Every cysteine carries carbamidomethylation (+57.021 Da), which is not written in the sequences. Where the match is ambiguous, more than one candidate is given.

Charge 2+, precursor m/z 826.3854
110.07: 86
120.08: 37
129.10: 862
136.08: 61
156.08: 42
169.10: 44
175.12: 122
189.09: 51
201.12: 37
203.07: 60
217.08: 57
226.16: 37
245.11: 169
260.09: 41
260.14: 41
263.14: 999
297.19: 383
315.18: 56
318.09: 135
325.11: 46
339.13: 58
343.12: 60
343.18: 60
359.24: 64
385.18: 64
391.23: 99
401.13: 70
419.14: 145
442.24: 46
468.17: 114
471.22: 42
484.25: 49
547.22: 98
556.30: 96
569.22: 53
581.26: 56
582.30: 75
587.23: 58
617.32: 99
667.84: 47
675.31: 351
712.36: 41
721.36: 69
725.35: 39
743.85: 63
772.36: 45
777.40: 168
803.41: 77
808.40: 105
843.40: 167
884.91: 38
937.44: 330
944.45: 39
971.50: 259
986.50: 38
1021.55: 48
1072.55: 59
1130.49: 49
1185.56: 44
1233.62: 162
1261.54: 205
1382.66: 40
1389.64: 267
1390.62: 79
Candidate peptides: {"SDDTPAKPSSSGMKPF": "almost certain, 99%"}
Modifications: none; Molecular formula: C70H110N18O26S; Calculated monoisotopic mass: 1650.7559 Da; Share of listed intensity explained: 45%; Bonds covered: 9 of 15; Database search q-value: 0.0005; Organism: Saccharomyces cerevisiae; Cleavage: one end was not made by the enzyme
Fragment annotation: 263.14 y(2) | 297.19 int(PAK) | 937.44 y(9) | 1389.64 b(14) | 1261.54 b(13) | 1233.62 y(12) | 419.14 b(4) | 318.09 b(3) | 391.23 y(3) | 617.32 y(12)++ | 547.22 int(PSSSGM) | 401.13 b(4)-H2O | 743.85 b(15)++ | 203.07 b(2) | 587.23 b(6) | 569.22 b(6)-H2O | 1130.49 b(12) | 667.84 y(13)++ | 725.35 y(14)++ | 120.08 immonium F

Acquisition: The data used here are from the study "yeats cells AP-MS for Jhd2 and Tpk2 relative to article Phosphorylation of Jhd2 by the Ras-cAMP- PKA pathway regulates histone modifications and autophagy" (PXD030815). The sample was sourced from Saccharomyces cerevisiae. The study asks how glucose availability, via the Ras-cAMP-PKA pathway, regulates histone H3K4 trimethylation through phosphorylation of the demethylase Jhd2 by the PKA subunit Tpk2. Affinity purification-mass spectrometry of tagged Jhd2 and Tpk2 from yeast was used to find interacting proteins and to map Jhd2 phosphorylation sites (S321, S340). Yeast grown in YPD to OD600 1.0; bead-beater lysis; anti-FLAG or IgG bead pull-down of tagged bait; on-bead reduction, alkylation, trypsin digestion; C18 desalting; nanoLC (PepMap C18, 70 min gradient) on Q Exactive HF, DDA; Proteome Discoverer search with phosphosites. The sample: material: affinity-purified protein complexes from cell lysate; medium: YPD rich medium; time: grown to OD600 1.0; extract: anti-FLAG or IgG bead affinity purification, on-bead trypsin digest. The sample was digested using trypsin. MS2 spectra: HCD, acquired on Q Exactive HF.